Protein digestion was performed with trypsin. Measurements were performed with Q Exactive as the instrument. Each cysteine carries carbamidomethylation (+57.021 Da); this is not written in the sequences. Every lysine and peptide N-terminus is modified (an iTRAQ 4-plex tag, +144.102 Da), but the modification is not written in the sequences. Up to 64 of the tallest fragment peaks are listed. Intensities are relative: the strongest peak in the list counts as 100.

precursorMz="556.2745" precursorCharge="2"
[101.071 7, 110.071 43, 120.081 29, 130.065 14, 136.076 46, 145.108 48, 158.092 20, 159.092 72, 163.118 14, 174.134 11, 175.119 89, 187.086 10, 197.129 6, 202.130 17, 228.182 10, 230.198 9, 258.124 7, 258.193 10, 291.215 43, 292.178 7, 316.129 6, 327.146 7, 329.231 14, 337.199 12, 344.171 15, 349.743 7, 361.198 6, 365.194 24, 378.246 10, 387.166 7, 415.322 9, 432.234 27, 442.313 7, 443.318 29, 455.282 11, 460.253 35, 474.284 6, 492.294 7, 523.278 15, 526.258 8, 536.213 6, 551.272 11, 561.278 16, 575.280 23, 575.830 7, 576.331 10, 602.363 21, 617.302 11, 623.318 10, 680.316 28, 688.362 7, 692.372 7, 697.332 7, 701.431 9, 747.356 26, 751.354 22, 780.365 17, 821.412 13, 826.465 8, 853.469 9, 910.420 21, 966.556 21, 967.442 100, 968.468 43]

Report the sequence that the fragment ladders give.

Neutral mass 1110.534 Da (precursor m/z 556.2745, 2+).

For the y series, read from the C-terminus and start from water plus a proton (19.018):
y1 175.119: +156.101 = R
y2 361.198: +186.079 = W
y3 432.234: +71.036 = A
y4 561.278: +129.044 = E
y5 747.356: +186.078 = W
y6 910.420: +163.064 = Y
Last y ion to whole peptide (MH+): 201.12 = G with the terminal +144.10

b-ion ladder, read starting at the N-terminus, from a single proton (1.007):
b1 202.130: +201.123 = G with the terminal +144.10
b2 365.194: +163.064 = Y
b3 551.272: +186.078 = W
b4 680.316: +129.044 = E
b5 751.354: +71.038 = A
From the end of the b ladder to the whole peptide (MH+, less water): 342.18 = a gap, perhaps R + W

The match is the peptide GYWEAWR. Its calculated mass is 1110.537 Da.

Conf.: near certain, 99%
Fragment annotation: 136.076: Imm-Y; 145.108: cleaved tag; 158.092: y1-NH3+; 159.092: Imm-W; 174.134: a1+; 175.119: y1+; 202.130: b1+; 337.199: a2+; 344.171: y2-NH3+; 361.198: y2+; 365.194: b2+; 387.166: internal WEA; 432.234: y3+; 523.278: a3+; 551.272: b3+; 561.278: y4+; 680.316: b4+; 747.356: y5+; 751.354: b5+; 910.420: y6+